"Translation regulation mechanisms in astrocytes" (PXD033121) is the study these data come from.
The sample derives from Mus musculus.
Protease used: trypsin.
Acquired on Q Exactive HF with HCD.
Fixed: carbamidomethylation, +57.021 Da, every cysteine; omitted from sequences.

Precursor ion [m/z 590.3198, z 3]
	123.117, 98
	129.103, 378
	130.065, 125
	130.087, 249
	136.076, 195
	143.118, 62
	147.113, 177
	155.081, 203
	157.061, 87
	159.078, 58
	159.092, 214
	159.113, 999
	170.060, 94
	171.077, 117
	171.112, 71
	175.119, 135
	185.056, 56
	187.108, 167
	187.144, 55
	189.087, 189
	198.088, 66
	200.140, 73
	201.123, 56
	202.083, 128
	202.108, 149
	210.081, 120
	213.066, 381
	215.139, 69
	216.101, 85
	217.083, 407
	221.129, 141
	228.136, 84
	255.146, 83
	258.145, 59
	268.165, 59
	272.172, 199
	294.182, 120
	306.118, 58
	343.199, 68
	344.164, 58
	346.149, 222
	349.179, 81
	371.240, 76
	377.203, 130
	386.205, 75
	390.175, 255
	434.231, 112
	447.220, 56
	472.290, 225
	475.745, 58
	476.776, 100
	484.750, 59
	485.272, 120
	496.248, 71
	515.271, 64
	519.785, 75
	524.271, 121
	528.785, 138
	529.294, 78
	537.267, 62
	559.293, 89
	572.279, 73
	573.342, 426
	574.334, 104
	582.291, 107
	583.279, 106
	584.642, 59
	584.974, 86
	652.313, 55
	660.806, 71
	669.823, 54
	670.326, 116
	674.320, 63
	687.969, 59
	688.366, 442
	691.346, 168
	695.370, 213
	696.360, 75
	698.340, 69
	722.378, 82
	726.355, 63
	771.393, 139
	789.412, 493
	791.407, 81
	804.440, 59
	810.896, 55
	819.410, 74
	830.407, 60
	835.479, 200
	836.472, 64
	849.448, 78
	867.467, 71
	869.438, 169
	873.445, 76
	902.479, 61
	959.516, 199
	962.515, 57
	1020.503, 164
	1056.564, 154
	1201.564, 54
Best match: (+42.01)-KGEKDIPGLTDTTVPR
Certainty: 85%
Modifications: acetylation on the N-terminus | Explained intensity: 35% | Bonds covered: 13 of 15 | Protein: Small ribosomal subunit protein eS6 (Rps6, P62754) | Organism: Mus musculus | Measured neutral mass: 1767.938 Da
Assignments:
ion	m/z
y1	175.12
y2	272.17
y3	371.24
y4	472.29
y5	573.34
y6	688.37
y7	789.41
y8	902.48
y9	959.52
y10	1056.56
y10^2	528.79
b1	171.11
b2	228.14
b4	485.27
b8	867.47
b8^2	434.23
y2-NH3	255.15
y7-H2O	771.39
y7-H2O^2	386.21
y10-H2O^2	519.79
y15-NH3^2	791.41
b5-H2O	582.29
b5-NH3	583.28
b6-H2O	695.37
b6-NH3	696.36
b8-H2O	849.45
b9-H2O	962.52
b13-NH3^2	691.35
a1	143.12
a2	200.14
parent-NH3^3	584.64
internal IPG	268.17
parent-NH3^3 M+1	584.97